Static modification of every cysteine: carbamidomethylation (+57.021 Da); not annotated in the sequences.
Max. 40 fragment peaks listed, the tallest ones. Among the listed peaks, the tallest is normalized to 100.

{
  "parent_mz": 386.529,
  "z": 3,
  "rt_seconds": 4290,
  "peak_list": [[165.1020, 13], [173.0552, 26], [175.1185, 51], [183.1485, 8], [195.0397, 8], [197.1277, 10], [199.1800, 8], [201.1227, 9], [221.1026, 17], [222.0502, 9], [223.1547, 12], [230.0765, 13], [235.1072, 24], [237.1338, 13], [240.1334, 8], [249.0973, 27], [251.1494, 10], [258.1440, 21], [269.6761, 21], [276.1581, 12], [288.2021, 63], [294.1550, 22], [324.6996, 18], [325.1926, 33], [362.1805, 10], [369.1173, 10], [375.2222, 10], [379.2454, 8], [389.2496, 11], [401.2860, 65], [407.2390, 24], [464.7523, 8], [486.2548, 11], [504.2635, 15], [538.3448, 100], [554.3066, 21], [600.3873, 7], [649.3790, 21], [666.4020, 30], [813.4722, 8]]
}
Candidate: DGGDFQHILR
Certainty: 99%
PTMs: none
Molecular formula: C50H76N16O16
Theoretical neutral mass: 1156.5625 Da
Intensity explained: 59%
Bond coverage: 8 of 9
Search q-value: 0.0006
Precursor neutral mass: 1156.565 Da
Order taken from the database: D1-G2
Peak assignments:
m/z 173.06: b2
m/z 175.12: y1
m/z 223.15: int HI-CO
m/z 230.08: b3
m/z 251.15: int HI
m/z 269.68: y4++
m/z 288.20: y2
m/z 325.19: y5-NH3++
m/z 401.29: y3
m/z 407.24: y6++
m/z 464.75: y7++
m/z 538.34: y4
m/z 649.38: y5-NH3
m/z 666.40: y5
m/z 813.47: y6

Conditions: The enzyme used for digestion was trypsin. MS used: Q Exactive.